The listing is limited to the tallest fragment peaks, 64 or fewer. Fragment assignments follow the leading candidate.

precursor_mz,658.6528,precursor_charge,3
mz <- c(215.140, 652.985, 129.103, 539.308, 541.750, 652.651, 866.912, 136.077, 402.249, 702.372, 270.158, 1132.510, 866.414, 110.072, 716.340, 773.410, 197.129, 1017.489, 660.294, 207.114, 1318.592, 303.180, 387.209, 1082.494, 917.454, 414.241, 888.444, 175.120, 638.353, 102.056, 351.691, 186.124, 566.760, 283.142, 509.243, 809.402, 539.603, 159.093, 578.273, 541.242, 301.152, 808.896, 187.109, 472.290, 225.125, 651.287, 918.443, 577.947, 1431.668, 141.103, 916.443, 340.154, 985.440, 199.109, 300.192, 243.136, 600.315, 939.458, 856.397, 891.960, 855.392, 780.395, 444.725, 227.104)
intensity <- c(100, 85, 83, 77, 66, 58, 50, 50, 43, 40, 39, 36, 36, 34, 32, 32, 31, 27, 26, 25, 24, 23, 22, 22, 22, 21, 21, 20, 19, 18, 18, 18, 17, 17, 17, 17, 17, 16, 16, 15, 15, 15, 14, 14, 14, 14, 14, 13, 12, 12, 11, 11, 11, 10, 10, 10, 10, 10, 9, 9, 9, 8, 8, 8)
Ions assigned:
215.140 → a(2)
652.985 → precursor-NH3³⁺
539.308 → y(4)
652.651 → precursor-H2O³⁺
866.912 → y(14)²⁺ M+1
136.077 → immonium Y
402.249 → y(3)
702.372 → y(5)
270.158 → y(4)²⁺
1132.510 → y(9)
866.414 → y(14)²⁺
110.072 → immonium H
716.340 → y(11)²⁺
773.410 → y(6)
1017.489 → y(8)
1318.592 → y(10)
303.180 → y(2)
387.209 → y(6)²⁺
414.241 → internal IDGK
888.444 → y(7)
175.120 → y(1)
638.353 → b(6)-H2O
102.056 → a(1)
351.691 → y(5)²⁺
186.124 → internal GK
566.760 → y(9)²⁺
509.243 → y(8)²⁺
809.402 → y(13)²⁺ M+1
539.603 → y(13)³⁺
159.093 → immonium W
301.152 → internal DGK
808.896 → y(13)²⁺
225.125 → b(2)-H2O
651.287 → y(10)-NH3²⁺
577.947 → y(14)³⁺
1431.668 → y(11)
340.154 → b(3)-H2O
243.136 → b(2)
939.458 → b(8)-H2O
780.395 → y(12)²⁺
444.725 → y(7)²⁺
Putative peptide: EIDGKLWDEDAYHVQR (confident)
Cleavages seen: 14 of 15 | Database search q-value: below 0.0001

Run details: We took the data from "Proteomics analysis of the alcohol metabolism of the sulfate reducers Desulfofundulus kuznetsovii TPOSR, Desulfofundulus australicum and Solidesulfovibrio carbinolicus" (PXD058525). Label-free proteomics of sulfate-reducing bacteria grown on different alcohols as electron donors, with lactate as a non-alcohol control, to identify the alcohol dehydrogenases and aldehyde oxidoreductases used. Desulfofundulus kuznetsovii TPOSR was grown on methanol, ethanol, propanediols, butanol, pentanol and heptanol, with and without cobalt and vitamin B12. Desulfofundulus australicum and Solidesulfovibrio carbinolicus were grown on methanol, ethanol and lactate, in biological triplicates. Sample conditions: material: cells; genotype: wild type; treatment: electron donor: ethanol; dose: 20 mM; medium: sulfate basal medium with cobalt and vitamin B12; time: mid-exponential phase. The digest was prepared with trypsin. Acquisition details: instrument Orbitrap Exploris 480, fragmentation HCD.